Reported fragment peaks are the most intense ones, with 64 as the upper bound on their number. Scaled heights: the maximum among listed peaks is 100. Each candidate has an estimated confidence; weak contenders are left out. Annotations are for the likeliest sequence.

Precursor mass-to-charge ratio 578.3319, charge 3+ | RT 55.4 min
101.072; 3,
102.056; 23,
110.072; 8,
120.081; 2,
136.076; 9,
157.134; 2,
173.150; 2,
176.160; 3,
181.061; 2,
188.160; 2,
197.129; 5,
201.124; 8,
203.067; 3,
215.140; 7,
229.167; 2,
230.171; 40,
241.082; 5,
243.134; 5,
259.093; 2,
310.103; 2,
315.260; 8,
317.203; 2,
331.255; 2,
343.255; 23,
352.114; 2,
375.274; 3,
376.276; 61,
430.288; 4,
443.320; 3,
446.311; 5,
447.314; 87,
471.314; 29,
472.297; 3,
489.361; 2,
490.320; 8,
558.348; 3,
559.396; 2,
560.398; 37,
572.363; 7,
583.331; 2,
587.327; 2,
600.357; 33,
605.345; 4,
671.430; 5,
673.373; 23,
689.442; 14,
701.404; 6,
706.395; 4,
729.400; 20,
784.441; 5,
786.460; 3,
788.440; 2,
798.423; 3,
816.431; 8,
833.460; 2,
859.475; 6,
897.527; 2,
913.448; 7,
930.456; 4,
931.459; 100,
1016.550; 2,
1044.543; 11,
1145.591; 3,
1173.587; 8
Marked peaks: 376.276 = y1, 447.314 = y2, 560.398 = y3, 689.442 = y4, 343.255 = b1, 471.314 = b2, 600.357 = b3, 729.400 = b4, 816.431 = b5, 931.459 = b6, 1044.543 = b7, 1173.587 = b8, 430.288 = y2-17, 671.430 = y4-18, 583.331 = b3-17, 798.423 = b5-18, 913.448 = b6-18, 315.260 = a1, 443.320 = a2, 572.363 = a3, 701.404 = a4, 788.440 = a5, 1016.550 = a7, 1145.591 = a8, 203.067 = int SD, 215.140 = int LE-28, 241.082 = int EE-18, 243.134 = int LE, 259.093 = int EE, 101.072 = Q immonium, 102.056 = E immonium, 230.171 = cleaved tag
Best candidate: (tmt)-LQEESDLELAK(tmt)
Match probability: 99%
PTMs: a TMT 6/10/11-plex tag on the N-terminus and a TMT 6/10/11-plex tag on K11 | Chemical formula: C70[13C]8H131N15[15N]2O26 | Calculated monoisotopic mass: 1731.9660 Da | Explained intensity: 81% | Bond coverage: 10 of 10 | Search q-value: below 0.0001 | Precursor neutral mass: 1731.974 Da | Residues the ladder does not order: none

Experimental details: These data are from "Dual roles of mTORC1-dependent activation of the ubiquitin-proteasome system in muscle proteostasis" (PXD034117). Taxon: Mus musculus. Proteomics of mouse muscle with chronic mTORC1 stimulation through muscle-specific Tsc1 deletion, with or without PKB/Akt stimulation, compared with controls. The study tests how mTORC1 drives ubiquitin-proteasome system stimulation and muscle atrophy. Recorded for this sample: material: skeletal muscle. The digest was prepared with trypsin. Acquisition was done on Q Exactive HF.